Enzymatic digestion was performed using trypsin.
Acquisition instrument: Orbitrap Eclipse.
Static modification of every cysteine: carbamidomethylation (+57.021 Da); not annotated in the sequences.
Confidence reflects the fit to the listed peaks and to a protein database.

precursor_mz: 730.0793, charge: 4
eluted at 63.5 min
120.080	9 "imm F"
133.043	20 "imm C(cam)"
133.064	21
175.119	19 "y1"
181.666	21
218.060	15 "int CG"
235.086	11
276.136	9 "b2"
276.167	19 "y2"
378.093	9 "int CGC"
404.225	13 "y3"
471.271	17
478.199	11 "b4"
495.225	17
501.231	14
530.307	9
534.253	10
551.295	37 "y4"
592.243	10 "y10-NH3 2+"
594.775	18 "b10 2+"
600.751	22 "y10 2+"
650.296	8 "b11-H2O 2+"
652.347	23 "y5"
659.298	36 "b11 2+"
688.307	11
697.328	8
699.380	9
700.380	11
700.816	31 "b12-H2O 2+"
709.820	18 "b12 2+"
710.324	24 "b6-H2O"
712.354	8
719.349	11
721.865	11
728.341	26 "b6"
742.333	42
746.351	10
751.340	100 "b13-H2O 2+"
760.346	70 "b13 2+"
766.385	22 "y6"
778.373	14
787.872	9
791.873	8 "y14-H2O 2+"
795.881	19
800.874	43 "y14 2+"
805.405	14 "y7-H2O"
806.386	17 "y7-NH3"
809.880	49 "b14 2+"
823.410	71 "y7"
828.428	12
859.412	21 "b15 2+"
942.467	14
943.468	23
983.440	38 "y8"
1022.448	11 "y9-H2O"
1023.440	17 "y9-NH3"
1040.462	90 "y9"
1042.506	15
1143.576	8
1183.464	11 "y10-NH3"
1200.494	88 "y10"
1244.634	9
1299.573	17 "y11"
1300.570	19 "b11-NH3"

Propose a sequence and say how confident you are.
{"M[+15.9949]KSDIHPAYEETTVVCGCGNTFQTR": 0.99}

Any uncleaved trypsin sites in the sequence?
The number of missed sites is 1: after K2.

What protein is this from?
Large ribosomal subunit protein bL31 (rpmE, P9WHA1), residues 1 to 25.

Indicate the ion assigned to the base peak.
Ion b13-H2O 2+ is the peak at m/z 751.340: the first 13 residues (MKSDIHPAYEETT), charge 2+ after loss of water.

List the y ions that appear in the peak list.
y1, y2, y3, y4, y5, y6, y7, y8, y9, y10, y11 and y14.